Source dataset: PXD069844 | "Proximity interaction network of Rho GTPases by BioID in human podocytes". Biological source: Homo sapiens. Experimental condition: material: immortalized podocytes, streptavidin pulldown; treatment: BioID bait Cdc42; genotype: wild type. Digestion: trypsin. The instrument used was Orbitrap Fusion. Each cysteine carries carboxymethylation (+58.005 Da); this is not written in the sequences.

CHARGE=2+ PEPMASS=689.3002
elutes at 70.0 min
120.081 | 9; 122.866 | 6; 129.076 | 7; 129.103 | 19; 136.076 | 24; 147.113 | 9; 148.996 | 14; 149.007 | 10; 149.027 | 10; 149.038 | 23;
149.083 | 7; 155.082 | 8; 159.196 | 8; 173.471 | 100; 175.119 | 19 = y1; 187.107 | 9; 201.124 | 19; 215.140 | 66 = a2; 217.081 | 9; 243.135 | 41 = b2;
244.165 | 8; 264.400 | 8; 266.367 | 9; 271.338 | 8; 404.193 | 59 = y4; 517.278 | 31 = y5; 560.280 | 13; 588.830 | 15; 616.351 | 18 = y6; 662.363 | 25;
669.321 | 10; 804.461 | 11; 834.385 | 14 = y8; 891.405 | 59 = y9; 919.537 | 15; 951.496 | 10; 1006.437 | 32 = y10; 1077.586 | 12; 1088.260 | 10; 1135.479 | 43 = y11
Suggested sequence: LEEDGGCVIGGDR (0.99)
Mods: only the fixed ones; Mass error: -1.4 ppm; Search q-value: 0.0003; Species: Homo sapiens; Order taken from the database: L1-E2, G6-C7, G10-D12